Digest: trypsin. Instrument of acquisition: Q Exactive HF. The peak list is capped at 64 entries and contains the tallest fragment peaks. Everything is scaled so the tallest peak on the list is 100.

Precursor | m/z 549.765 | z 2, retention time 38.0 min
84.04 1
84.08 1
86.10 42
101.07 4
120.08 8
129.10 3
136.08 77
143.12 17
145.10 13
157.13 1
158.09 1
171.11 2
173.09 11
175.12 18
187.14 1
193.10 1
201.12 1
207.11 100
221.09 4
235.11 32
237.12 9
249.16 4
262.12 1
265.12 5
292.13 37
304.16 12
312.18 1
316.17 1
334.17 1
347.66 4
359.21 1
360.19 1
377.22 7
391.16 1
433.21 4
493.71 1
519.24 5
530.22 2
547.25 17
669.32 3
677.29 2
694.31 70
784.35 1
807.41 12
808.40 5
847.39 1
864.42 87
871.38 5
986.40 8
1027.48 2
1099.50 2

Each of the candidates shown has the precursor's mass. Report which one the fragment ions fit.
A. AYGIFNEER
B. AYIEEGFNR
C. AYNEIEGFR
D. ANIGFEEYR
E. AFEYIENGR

A: AYGIFNEER.

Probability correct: 0.99
Fragment matches:
mz,ion
175.12,y1+
304.16,y2+
433.21,y3+
547.25,y4+
694.31,y5+
347.66,y5++
807.41,y6+
864.42,y7+
1027.48,y8+
235.11,b2+
292.13,b3+
158.09,y1-NH3+
530.22,y4-NH3+
677.29,y5-NH3+
847.39,y7-NH3+
207.11,a2+
143.12,GI-CO internal
171.11,GI internal
193.10,YG-CO internal
221.09,YG internal
334.17,YGI internal
391.16,FNE internal
84.04,imm(E-H2O)
86.10,imm(L/I)
120.08,imm(F)
136.08,imm(Y)